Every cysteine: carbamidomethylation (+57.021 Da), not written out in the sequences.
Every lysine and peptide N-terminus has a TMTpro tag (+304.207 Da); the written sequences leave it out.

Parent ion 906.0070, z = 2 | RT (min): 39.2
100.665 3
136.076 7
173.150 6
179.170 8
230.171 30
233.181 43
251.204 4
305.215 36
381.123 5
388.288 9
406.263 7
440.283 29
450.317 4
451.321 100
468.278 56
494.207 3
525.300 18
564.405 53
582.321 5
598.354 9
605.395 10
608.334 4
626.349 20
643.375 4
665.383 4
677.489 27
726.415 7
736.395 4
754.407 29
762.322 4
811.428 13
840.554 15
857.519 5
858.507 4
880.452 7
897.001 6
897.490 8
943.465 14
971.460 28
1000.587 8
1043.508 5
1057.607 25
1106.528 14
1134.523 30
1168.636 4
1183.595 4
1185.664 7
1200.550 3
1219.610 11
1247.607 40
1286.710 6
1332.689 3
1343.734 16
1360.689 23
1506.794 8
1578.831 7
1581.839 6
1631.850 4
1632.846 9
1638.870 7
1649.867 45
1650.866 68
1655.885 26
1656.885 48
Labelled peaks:
- y1+, 451.321
- y2+, 564.405
- y3+, 677.489
- y4+, 840.554
- y5+, 1000.587
- y6+, 1057.607
- y7+, 1185.664
- y8+, 1286.710
- y9+, 1343.734
- b1+, 468.278
- b2+, 525.300
- b3+, 626.349
- b4+, 754.407
- b5+, 811.428
- b6+, 971.460
- b7+, 1134.523
- b8+, 1247.607
- b9+, 1360.689
- y7-NH3+, 1168.636
- b3-H2O+, 608.334
- b4-H2O+, 736.395
- a1+, 440.283
- a3+, 598.354
- a4+, 726.415
- a6+, 943.465
- a7+, 1106.528
- a8+, 1219.610
- a9+, 1332.689
- p-H2O++, 897.001
- p-NH3++, 897.490
- internal GCY, 381.123
- internal GCYL, 494.207
- Imm-Y, 136.076
- cleaved tag, 305.215
Sequence: YGTQGCYLLK 0.99
Modified residues: only the fixed ones; Error: +2.8 ppm; Intensity explained: 63%; Protein: Trafficking protein particle complex subunit 8 (TRAPPC8, Q9Y2L5); Taxon: Homo sapiens; Measured neutral mass: 1809.999 Da; Stretches of unproven order: none

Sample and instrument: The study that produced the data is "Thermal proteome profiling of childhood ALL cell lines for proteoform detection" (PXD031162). Material from Homo sapiens was analysed. Recorded for this sample: material: cells; health: childhood B cell precursor acute lymphoblastic leukemia; extract: soluble protein after heat treatment; fraction: 56. The sample was digested using trypsin. MS/MS on Q Exactive HF, fragmentation by HCD.